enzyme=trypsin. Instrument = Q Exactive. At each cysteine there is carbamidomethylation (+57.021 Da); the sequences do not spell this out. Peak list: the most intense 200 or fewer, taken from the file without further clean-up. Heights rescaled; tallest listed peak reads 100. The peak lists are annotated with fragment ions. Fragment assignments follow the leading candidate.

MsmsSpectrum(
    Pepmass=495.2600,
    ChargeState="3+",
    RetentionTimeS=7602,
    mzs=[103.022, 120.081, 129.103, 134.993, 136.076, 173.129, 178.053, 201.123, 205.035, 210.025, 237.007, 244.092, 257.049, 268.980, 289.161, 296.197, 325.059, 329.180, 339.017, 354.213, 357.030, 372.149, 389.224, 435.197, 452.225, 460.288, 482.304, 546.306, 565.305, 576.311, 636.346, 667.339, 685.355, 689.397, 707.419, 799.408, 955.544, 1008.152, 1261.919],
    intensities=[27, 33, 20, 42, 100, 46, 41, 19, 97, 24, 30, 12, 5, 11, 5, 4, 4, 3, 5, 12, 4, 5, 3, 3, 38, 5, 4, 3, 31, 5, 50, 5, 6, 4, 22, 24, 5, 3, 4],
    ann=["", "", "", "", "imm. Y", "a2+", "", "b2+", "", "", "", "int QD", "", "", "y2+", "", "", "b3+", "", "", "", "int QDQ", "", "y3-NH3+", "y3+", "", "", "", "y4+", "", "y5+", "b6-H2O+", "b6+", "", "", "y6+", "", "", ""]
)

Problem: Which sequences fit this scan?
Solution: {"SLQDQLYALYNR": 0.90}